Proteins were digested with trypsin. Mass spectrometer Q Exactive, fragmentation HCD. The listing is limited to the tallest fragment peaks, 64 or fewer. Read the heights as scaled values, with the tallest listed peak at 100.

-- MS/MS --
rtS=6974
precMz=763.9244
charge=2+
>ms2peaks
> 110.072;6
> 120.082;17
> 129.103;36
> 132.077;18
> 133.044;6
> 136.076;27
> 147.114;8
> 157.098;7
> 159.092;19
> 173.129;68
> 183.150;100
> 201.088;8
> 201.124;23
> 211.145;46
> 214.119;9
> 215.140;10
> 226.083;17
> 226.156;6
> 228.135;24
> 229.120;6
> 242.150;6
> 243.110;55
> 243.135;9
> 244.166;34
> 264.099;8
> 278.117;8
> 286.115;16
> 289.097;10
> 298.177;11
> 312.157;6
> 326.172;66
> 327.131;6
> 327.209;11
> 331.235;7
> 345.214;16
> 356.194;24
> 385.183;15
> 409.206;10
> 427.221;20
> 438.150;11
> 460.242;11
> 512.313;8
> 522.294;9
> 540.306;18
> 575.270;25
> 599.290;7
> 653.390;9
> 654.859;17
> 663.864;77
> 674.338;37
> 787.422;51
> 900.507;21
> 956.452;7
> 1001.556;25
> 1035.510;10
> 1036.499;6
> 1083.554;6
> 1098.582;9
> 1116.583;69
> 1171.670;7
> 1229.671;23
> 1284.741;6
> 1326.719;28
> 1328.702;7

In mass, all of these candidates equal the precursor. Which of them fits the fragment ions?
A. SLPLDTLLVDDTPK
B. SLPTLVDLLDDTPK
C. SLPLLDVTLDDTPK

Option A: SLPLDTLLVDDTPK. b and y ions matched: 15 for A, 11 for B and 11 for C.

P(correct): 99%
Peaks accounted for: 147.114 y1; 244.166 y2; 345.214 y3; 460.242 y4; 575.270 y5; 674.338 y6; 787.422 y7; 900.507 y8; 1001.556 y9; 1116.583 y10; 1229.671 y11; 1326.719 y12; 663.864 y12^2; 201.124 b2; 298.177 b3; 129.103 y1-H2O; 226.156 y2-H2O; 1098.582 y10-H2O; 654.859 y12-H2O^2; 173.129 a2; 183.150 int. LP-CO; 211.145 int. LP; 215.140 int. TL; 229.120 int. LD; 326.172 int. PLD; 427.221 int. PLDT; 540.306 int. PLDTL; 653.390 int. PLDTLL